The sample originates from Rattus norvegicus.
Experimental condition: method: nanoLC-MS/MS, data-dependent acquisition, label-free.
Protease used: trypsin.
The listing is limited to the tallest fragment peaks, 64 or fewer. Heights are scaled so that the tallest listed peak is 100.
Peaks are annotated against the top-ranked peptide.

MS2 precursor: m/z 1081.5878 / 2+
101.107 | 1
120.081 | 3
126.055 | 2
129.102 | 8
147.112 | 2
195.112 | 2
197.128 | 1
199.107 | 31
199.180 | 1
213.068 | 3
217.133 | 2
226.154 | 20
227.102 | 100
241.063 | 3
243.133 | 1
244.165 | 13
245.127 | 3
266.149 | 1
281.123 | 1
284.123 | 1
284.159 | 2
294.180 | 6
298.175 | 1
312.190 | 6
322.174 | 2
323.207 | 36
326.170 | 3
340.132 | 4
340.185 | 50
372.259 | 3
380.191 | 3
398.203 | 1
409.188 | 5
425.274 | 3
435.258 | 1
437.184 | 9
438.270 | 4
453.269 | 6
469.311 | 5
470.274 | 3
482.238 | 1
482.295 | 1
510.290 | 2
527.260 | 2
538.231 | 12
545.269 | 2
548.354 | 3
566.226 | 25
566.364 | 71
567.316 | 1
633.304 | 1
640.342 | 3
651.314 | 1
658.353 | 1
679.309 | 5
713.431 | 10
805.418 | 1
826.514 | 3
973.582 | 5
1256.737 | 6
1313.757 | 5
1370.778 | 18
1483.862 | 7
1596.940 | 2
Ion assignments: y1 at 147.112, y2 at 244.165, y3 at 372.259, y4 at 469.311, y5 at 566.364, y6 at 713.431, y7 at 826.514, y8 at 973.582, y11 at 1256.737, y12 at 1313.757, y13 at 1370.778, y14 at 1483.862, y15 at 1596.940, b2 at 241.063, b3 at 340.132, b4 at 437.184, b5 at 566.226, b6 at 679.309, y1-H2O at 129.102, y2-H2O at 226.154, a2 at 213.068, a4 at 409.188, a5 at 538.231, a6 at 651.314, internal PSV-H2O at 266.149, internal PSV at 284.159, internal PVP at 294.180, internal PEL-H2O at 322.174, internal PPK at 323.207, internal VPE at 326.170, internal PEL at 340.185, internal PELL at 453.269, internal FPPK at 470.274, internal PELLG at 510.290, internal PELLGG at 567.316, imm. K at 101.107, imm. F at 120.081
Top hit: C[Pyro-carbamidomethyl]PVPELLGGPSVFIFPPKPK (medium, 75%)